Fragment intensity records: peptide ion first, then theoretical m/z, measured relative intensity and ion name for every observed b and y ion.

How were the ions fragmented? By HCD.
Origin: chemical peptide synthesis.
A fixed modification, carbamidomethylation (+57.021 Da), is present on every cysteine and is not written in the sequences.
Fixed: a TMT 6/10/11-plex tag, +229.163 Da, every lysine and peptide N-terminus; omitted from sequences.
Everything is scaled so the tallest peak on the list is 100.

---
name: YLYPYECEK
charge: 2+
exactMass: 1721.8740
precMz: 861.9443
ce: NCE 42
MZ: [376.28, 393.23, 505.32, 506.32, 665.35, 669.38, 794.39, 957.45, 1054.51, 1217.57]
relInt: [20, 100, 11, 50, 14, 16, 8, 5, 15, 2]
assignment: ["y_1", "b_1", "y_2", "b_2", "y_3", "b_3", "y_4", "y_5", "y_6", "y_7"]

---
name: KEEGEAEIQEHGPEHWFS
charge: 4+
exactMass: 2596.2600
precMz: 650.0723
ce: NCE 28
MZ: [253.12, 439.20, 580.31, 599.31, 616.33, 672.87, 674.68, 720.36, 736.90, 782.39, 801.42, 859.37]
relInt: [6, 3, 26, 10, 16, 6, 19, 100, 6, 6, 13, 3]
assignment: ["y_2", "y_3", "b_11 3+", "b_12 3+", "b_7 2+", "b_8 2+", "b_14 3+", "b_15 3+", "b_9 2+", "b_16 3+", "b_10 2+", "y_7"]

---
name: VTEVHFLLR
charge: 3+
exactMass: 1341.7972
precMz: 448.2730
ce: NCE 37
MZ: [175.12, 288.20, 329.24, 343.21, 392.75, 398.23, 401.29, 430.29, 471.77, 507.79, 548.36, 559.33, 658.40, 685.41, 784.48, 795.46, 913.53, 1014.57]
relInt: [29, 8, 17, 21, 2, 15, 27, 23, 2, 1, 80, 100, 43, 22, 3, 2, 2, 3]
assignment: ["y_1", "y_2", "b_1", "y_5 2+", "y_6 2+", "b_5 2+", "y_3", "b_2", "b_6 2+", "y_8 2+", "y_4", "b_3", "b_4", "y_5", "y_6", "b_5", "y_7", "y_8"]

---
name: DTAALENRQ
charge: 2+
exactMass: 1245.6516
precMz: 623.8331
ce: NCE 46
MZ: [147.08, 303.18, 345.20, 417.22, 446.24, 517.28, 546.26, 550.80, 588.32, 659.35, 701.40, 730.38, 801.42, 830.45, 902.47, 944.49]
relInt: [9, 5, 28, 23, 23, 58, 4, 2, 100, 4, 31, 9, 5, 13, 20, 7]
assignment: ["y_1", "y_2", "b_1", "y_3", "b_2", "b_3", "y_4", "b_8 2+", "b_4", "y_5", "b_5", "y_6", "y_7", "b_6", "y_8", "b_7"]

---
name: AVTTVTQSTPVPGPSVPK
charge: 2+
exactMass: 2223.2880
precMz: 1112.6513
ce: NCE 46
MZ: [301.21, 376.28, 400.28, 473.33, 501.32, 572.40, 602.37, 701.44, 756.48, 802.49, 813.50, 910.56, 930.55, 1017.58]
relInt: [59, 19, 42, 100, 38, 3, 44, 20, 3, 10, 1, 4, 6, 4]
assignment: ["b_1", "y_1", "b_2", "y_2", "b_3", "y_3", "b_4", "b_5", "y_5", "b_6", "y_6", "y_7", "b_7", "b_8"]

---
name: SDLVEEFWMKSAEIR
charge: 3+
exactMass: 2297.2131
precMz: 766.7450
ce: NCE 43
MZ: [175.12, 288.20, 317.20, 417.25, 432.23, 466.79, 488.28, 532.31, 545.31, 575.31, 625.35, 644.38, 698.88, 763.41, 773.42, 827.93, 862.46, 877.46, 902.47, 905.98, 932.57, 934.00, 941.49, 991.52, 1006.02, 1049.54, 1062.56, 1063.61, 1235.61, 1249.69, 1396.76, 1525.80]
relInt: [73, 81, 15, 3, 100, 2, 6, 4, 53, 14, 4, 34, 6, 3, 31, 3, 2, 1, 30, 3, 4, 2, 2, 1, 1, 13, 2, 6, 3, 4, 2, 1]
assignment: ["y_1", "y_2", "b_1", "y_3", "b_2", "y_6 2+", "y_4", "y_7 2+", "b_3", "y_5", "y_8 2+", "b_4", "y_9 2+", "y_10 2+", "b_5", "y_11 2+", "b_10 2+", "y_12 2+", "b_6", "b_11 2+", "y_6", "y_13 2+", "b_12 2+", "y_14 2+", "b_13 2+", "b_7", "b_14 2+", "y_7", "b_8", "y_8", "y_9", "y_10"]

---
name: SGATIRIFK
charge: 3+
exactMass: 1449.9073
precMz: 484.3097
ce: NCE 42
MZ: [317.20, 374.22, 376.28, 408.25, 445.26, 453.31, 464.79, 503.83, 523.34, 538.33, 539.35, 546.31, 567.86, 636.43, 659.39]
relInt: [16, 17, 68, 31, 60, 5, 4, 5, 91, 8, 5, 100, 10, 48, 19]
assignment: ["b_1", "b_2", "y_1", "b_6 2+", "b_3", "y_5 2+", "b_7 2+", "y_6 2+", "y_2", "b_8 2+", "y_7 2+", "b_4", "y_8 2+", "y_3", "b_5"]

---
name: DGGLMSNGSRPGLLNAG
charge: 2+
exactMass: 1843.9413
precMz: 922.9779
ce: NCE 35
MZ: [147.08, 261.12, 345.20, 402.22, 459.24, 572.32, 602.80, 641.36, 679.84, 703.36, 736.38, 790.40, 792.92, 797.46, 849.94, 884.49, 885.46, 904.44, 941.52, 961.46, 1048.49, 1055.56, 1142.59, 1204.59, 1273.63, 1386.72, 1443.74, 1500.76]
relInt: [2, 6, 100, 23, 46, 63, 47, 40, 6, 50, 15, 23, 15, 6, 35, 7, 18, 24, 21, 11, 17, 16, 35, 5, 26, 7, 13, 81]
assignment: ["y_2", "y_3", "b_1", "b_2", "b_3", "b_4", "b_10 2+", "y_7", "b_12 2+", "b_5", "b_13 2+", "b_6", "b_14 2+", "y_8", "b_15 2+", "y_9", "b_16 2+", "b_7", "y_10", "b_8", "b_9", "y_11", "y_12", "b_10", "y_13", "y_14", "y_15", "y_16"]

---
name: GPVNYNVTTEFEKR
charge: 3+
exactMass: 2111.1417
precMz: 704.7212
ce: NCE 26
MZ: [175.12, 266.69, 287.19, 404.75, 469.27, 483.31, 519.79, 532.38, 570.32, 597.36, 619.85, 676.87, 758.40, 760.42, 808.49, 815.43, 874.46, 913.49, 937.53, 969.52, 973.53, 1038.58, 1074.58, 1139.63, 1352.74, 1580.78]
relInt: [38, 100, 38, 71, 4, 26, 7, 6, 24, 53, 16, 13, 16, 25, 7, 20, 49, 67, 8, 68, 19, 18, 9, 30, 5, 21]
assignment: ["y_1", "y_2 2+", "b_1", "y_4 2+", "y_5 2+", "b_3", "y_6 2+", "y_2", "y_7 2+", "b_4", "y_8 2+", "y_9 2+", "y_10 2+", "b_5", "y_4", "y_11 2+", "b_6", "y_13 2+", "y_5", "b_13 2+", "b_7", "y_6", "b_8", "y_7", "y_9", "b_12"]

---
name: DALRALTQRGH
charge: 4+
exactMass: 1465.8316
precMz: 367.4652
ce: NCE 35
MZ: [156.08, 185.10, 213.10, 249.13, 299.66, 313.51, 343.21, 345.20, 351.21, 369.20, 374.89, 378.73, 391.72, 416.23, 418.92, 435.27, 437.93, 469.77, 485.80, 497.26, 526.31, 529.32, 549.83, 561.83, 598.31, 711.39, 782.43]
relInt: [52, 1, 25, 2, 11, 1, 100, 87, 2, 17, 28, 62, 6, 75, 38, 39, 14, 3, 12, 19, 9, 14, 8, 15, 19, 4, 3]
assignment: ["y_1", "y_3 2+", "y_2", "y_4 2+", "y_5 2+", "y_8 3+", "b_4 2+", "b_1", "y_9 3+", "y_3", "y_10 3+", "b_5 2+", "y_7 2+", "b_2", "b_9 3+", "b_6 2+", "b_10 3+", "y_8 2+", "b_7 2+", "y_4", "y_9 2+", "b_3", "b_8 2+", "y_10 2+", "y_5", "y_6", "y_7"]

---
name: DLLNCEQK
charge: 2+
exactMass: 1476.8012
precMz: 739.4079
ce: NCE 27
MZ: [345.20, 376.28, 458.28, 504.33, 571.37, 633.38, 685.41, 793.41, 845.44, 907.45, 974.48, 1020.53, 1102.54, 1133.62]
relInt: [100, 9, 8, 9, 6, 2, 3, 4, 1, 6, 3, 4, 2, 36]
assignment: ["b_1", "y_1", "b_2", "y_2", "b_3", "y_3", "b_4", "y_4", "b_5", "y_5", "b_6", "y_6", "b_7", "y_7"]

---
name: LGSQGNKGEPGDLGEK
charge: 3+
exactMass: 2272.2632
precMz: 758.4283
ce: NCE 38
MZ: [343.25, 376.28, 400.28, 472.77, 487.31, 505.32, 562.34, 572.35, 600.86, 615.37, 665.38, 672.39, 675.42, 713.91, 742.42, 744.43, 786.43, 790.45, 799.93, 801.45, 829.96, 847.47, 856.47, 884.98, 893.99, 937.50, 944.53, 949.50, 966.02, 1073.57, 1130.59, 1200.71, 1329.75]
relInt: [43, 68, 18, 10, 18, 12, 47, 20, 23, 17, 100, 8, 88, 4, 7, 8, 14, 10, 71, 9, 12, 10, 3, 6, 3, 3, 76, 7, 15, 4, 10, 1, 7]
assignment: ["b_1", "y_1", "b_2", "y_7 2+", "b_3", "y_2", "y_3", "b_7 2+", "b_8 2+", "b_4", "b_9 2+", "b_5", "y_4", "b_10 2+", "b_11 2+", "y_10 2+", "b_6", "y_5", "b_12 2+", "y_11 2+", "y_12 2+", "y_6", "b_13 2+", "b_14 2+", "y_13 2+", "y_14 2+", "y_7", "b_15 2+", "y_15 2+", "y_8", "y_9", "b_8", "b_9"]

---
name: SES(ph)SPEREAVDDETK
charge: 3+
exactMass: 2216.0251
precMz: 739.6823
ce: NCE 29
MZ: [317.20, 376.28, 446.24, 477.32, 541.74, 606.26, 606.37, 641.78, 646.34, 710.86, 721.39, 748.83, 759.39, 802.90, 806.34, 836.42, 935.49, 1006.53, 1135.57]
relInt: [14, 52, 17, 31, 15, 15, 88, 19, 47, 13, 100, 79, 54, 99, 44, 29, 17, 20, 14]
assignment: ["b_1", "y_1", "b_2", "y_2", "b_7 2+", "b_8 2+", "y_3", "b_9 2+", "y_9 2+", "y_10 2+", "y_4", "b_11 2+", "y_11 2+", "y_12 2+", "b_12 2+", "y_5", "y_6", "y_7", "y_8"]

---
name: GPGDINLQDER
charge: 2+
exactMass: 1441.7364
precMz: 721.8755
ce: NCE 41
MZ: [175.12, 287.19, 304.16, 419.19, 441.27, 547.25, 556.29, 660.33, 669.38, 774.37, 783.42, 887.46, 896.50, 1002.49, 1024.56, 1059.51, 1139.59, 1156.56]
relInt: [46, 21, 100, 5, 5, 4, 79, 5, 14, 4, 35, 29, 6, 2, 2, 2, 6, 6]
assignment: ["y_1", "b_1", "y_2", "y_3", "b_3", "y_4", "b_4", "y_5", "b_5", "y_6", "b_6", "y_7", "b_7", "y_8", "b_8", "y_9", "b_9", "y_10"]